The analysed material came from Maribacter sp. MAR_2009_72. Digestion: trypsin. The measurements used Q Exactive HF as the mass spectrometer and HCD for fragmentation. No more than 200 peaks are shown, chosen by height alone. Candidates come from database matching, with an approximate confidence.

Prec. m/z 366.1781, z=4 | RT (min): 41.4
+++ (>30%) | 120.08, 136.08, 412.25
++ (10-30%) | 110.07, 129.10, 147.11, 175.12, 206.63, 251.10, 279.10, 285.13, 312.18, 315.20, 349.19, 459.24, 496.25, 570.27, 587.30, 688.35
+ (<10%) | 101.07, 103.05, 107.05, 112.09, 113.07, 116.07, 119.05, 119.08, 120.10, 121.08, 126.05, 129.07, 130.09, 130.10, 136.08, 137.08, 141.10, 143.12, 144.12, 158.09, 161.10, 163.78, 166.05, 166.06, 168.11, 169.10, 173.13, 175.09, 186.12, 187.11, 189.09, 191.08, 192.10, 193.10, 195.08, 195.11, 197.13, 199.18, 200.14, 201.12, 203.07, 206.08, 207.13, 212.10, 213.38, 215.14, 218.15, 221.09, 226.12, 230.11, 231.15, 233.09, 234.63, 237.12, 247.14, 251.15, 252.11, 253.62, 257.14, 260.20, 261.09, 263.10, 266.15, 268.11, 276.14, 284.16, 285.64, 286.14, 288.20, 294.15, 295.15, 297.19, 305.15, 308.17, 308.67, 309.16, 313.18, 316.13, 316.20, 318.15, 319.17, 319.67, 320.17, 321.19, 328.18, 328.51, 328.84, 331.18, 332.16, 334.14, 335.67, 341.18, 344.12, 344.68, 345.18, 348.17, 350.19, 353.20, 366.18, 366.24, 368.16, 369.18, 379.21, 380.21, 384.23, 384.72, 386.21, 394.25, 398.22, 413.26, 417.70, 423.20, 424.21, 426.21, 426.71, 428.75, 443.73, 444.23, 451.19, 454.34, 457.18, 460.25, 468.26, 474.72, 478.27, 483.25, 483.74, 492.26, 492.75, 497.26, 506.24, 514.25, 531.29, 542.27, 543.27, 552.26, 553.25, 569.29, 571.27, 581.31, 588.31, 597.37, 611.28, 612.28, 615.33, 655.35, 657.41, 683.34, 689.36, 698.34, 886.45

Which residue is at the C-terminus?
Arginine, R.

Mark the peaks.
y1: 175.12
y2: 312.18
y3: 459.24
y4: 587.30
y4^2+: 294.15
y5: 688.35
y5^2+: 344.68
y6^2+: 426.21
b2: 186.12
b3: 349.19
b4: 496.25
b5: 611.28
y1-17: 158.09
y2-17: 295.15
y4-18: 569.29
y4-17^2+: 285.64
y5-18^2+: 335.67
y6-17^2+: 417.70
y7-18^2+: 474.72
b2-18: 168.11
b2-17: 169.10
b3-18: 331.18
b3-17: 332.16
a3: 321.19
a4: 468.26
int GY-28: 193.10
int TQ-18: 212.10
int GY: 221.09
int TQ: 230.11
int DY-28: 251.10
int FD: 263.10
int QF: 276.14
int DY: 279.10
int GYF: 368.16
imm Q: 101.07
imm H: 110.07
imm R-17: 112.09
imm F: 120.08
imm Y: 136.08
imm F M+1: 121.08
imm Y M+1: 137.08
int DY-28 M+1: 252.11
y4-17^2+ M+1: 286.14
y5^2+ M+1: 345.18
b3 M+1: 350.19
y6^2+ M+1: 426.71
y3 M+1: 460.25
b4 M+1: 497.26
y4 M+1: 588.31
b5 M+1: 612.28
y5 M+1: 689.36

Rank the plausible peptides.
  KGYFDYTQFHR - 99%
Probably mixed in: FHLDGIPPAK (3+), giving y1 147.11, y2 218.15, y3 315.20, b3 398.22, y4 412.25, b5 570.27